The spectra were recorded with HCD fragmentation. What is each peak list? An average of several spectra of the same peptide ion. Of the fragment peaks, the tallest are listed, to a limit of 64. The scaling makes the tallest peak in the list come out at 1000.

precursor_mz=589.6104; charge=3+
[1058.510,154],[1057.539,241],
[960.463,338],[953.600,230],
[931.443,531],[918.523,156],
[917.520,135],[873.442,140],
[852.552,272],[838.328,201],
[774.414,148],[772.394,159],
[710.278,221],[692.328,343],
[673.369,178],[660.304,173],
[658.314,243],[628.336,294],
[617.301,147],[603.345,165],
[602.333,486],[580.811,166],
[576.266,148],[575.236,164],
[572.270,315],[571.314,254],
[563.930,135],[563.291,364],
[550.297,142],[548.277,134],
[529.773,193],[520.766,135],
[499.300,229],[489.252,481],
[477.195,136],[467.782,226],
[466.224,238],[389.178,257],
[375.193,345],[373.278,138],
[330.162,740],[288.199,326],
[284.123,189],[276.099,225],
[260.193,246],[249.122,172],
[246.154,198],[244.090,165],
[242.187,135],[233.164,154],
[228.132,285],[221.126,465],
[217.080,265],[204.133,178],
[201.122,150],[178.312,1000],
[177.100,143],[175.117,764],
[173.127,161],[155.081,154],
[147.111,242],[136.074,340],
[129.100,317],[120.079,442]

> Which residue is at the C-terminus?
That is arginine (R).

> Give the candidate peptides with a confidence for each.
GM[Oxidation]NDYLPGETAIWQR (high)

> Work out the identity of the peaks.
immonium Y: 136.074
y1: 175.117
PGE internal: 284.123
y3: 489.252
y4: 602.333
y4 isotope: 603.345
y5: 673.369
b6: 710.278
y6: 774.414
y8: 960.463
y9: 1057.539

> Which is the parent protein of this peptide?
Histidine--tRNA ligase (hisS, P60906), residues 10 to 24.